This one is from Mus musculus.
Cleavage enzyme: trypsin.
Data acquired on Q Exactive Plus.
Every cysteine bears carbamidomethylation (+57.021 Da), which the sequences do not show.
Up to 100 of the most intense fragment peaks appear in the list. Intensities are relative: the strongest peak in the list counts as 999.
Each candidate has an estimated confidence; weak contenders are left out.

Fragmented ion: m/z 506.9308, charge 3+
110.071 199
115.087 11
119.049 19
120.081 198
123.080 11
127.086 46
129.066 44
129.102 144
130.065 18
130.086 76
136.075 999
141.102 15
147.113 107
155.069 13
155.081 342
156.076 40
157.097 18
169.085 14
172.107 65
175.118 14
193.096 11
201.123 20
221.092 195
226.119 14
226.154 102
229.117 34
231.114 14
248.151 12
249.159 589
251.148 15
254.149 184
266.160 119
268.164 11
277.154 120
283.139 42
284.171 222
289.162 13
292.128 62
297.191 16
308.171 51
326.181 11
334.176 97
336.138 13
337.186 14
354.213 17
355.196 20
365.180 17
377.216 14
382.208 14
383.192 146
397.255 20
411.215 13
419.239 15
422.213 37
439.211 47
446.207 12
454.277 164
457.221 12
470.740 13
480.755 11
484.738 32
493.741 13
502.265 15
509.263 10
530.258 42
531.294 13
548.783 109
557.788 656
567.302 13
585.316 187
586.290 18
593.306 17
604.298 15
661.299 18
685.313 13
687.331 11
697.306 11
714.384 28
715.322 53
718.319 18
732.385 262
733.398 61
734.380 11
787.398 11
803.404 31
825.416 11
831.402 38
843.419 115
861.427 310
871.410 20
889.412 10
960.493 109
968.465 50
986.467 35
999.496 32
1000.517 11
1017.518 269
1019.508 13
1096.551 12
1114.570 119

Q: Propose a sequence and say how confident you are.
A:
#1 LYGAPGVEFMGLHK | high, 99%

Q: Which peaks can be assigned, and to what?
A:
mz,ion
147.113,y(1)
284.171,y(2)
397.255,y(3)
454.277,y(4)
585.316,y(5)
732.385,y(6)
861.427,y(7)
960.493,y(8)
480.755,y(8)²⁺
1017.518,y(9)
509.263,y(9)²⁺
1114.570,y(10)
557.788,y(10)²⁺
593.306,y(11)²⁺
277.154,b(2)
334.176,b(3)
502.265,b(5)
787.398,b(8)
129.102,y(1)-H2O
130.086,y(1)-NH3
266.160,y(2)-H2O
843.419,y(7)-H2O
422.213,y(7)-H2O²⁺
1096.551,y(10)-H2O
548.783,y(10)-H2O²⁺
249.159,a(2)
127.086,internal PG-CO
129.066,internal GA
155.081,internal PG
157.097,internal GV
193.096,internal YG-CO
201.123,internal VE-CO
221.092,internal YG
226.119,internal GAP
229.117,internal VE
251.148,internal LH
254.149,internal PGV
283.139,internal GAPG
292.128,internal YGA
308.171,internal GLH
336.138,internal FMG
383.192,internal PGVE
439.211,internal MGLH
530.258,internal PGVEF
661.299,internal PGVEFM
110.071,immonium H
120.081,immonium F
136.075,immonium Y

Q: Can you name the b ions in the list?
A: b2, b3, b5 and b8.

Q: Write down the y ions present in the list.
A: y1, y2, y3, y4, y5, y6, y7, y8, y9, y10 and y11.

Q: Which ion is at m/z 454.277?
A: At m/z 454.277 the ion is y(4), which denotes the last 4 residues (GLHK), charge 1+.

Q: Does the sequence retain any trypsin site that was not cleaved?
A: No, none.